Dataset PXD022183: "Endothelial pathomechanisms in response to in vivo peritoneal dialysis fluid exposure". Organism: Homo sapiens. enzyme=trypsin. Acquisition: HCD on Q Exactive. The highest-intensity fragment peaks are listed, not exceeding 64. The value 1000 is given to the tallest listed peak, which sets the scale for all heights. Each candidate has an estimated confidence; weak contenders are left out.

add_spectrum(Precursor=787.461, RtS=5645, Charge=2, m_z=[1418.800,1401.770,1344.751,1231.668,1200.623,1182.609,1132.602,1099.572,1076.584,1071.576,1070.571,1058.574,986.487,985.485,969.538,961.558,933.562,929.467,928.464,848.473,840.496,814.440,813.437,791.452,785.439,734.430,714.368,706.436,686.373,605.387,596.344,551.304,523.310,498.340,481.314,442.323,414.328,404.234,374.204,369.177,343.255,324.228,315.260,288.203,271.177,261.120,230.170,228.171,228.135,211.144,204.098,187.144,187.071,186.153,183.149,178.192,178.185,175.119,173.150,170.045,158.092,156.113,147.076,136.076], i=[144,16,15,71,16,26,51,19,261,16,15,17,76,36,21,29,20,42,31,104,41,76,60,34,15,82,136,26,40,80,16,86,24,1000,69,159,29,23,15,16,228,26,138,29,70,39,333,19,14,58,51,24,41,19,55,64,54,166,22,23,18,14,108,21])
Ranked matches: {"[TMT6plex]-IVYEGGIDPILR": 0.99}
Molecular formula: C70[13C]4H121N16[15N]O20
Matched intensity: 71%
Protein: Eosinophil peroxidase (EPX, P11678)
Location: 509-520
Protein's organism: Homo sapiens
Residues whose order the peaks leave open: P9-I10
Labelled peaks: immonium Y (136.076), y1-NH3 (158.092), y1 (175.119), int. PI-CO (183.149), int. EG (187.071), int. PI (211.144), int. GGI (228.135), tag ion (230.170), y2-NH3 (271.177), y2 (288.203), a1 (315.260), int. PIL (324.228), b1 (343.255), a2 (414.328), b2 (442.323), y4-NH3 (481.314), y4 (498.340), y5-NH3 (596.344), b3 (605.387), a4 (706.436), b4 (734.430), b5 (791.452), y8 (840.496), b6 (848.473), a7 (933.562), b7 (961.558), y9 (969.538), b8-H2O (1058.574), b8 (1076.584), y10 (1132.602), y11 (1231.668)